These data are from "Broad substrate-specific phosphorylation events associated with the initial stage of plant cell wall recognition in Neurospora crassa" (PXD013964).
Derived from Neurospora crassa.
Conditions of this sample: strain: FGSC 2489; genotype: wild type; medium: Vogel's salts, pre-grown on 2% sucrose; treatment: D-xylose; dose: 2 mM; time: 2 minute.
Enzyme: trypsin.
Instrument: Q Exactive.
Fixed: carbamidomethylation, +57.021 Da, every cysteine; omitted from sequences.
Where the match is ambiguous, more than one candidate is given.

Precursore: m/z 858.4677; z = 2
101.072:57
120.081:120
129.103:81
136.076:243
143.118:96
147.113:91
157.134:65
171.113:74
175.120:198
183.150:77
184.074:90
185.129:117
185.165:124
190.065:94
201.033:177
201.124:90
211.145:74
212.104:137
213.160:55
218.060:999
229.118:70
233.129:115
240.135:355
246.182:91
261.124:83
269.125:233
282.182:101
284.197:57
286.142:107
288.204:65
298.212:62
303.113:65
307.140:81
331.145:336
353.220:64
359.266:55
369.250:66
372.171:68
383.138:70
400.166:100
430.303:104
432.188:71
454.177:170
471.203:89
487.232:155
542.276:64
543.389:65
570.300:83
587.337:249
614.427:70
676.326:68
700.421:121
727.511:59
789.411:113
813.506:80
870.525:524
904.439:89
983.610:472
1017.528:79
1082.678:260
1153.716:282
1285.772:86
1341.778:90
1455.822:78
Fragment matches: 136.076 is imm. Y; 175.120 is y1; 233.129 is a2; 261.124 is b2; 269.125 is int PNG; 282.182 is int PLA; 284.197 is int AVL; 303.113 is int NGM; 400.166 is int PNGM; 432.188 is b4; 471.203 is int PNGMA; 587.337 is y5; 700.421 is y6; 813.506 is y7; 870.525 is y8; 983.610 is y9; 1082.678 is y10; 1153.716 is y11; 1341.778 is y13; 1455.822 is y14
Possible identities:
1) YPNGMAVLGLLPLAMR, probability 99%
Modifications: none
Monoisotopic mass: 1714.9263 Da
Intensity explained: 40%
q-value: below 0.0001
Taxon: Neurospora crassa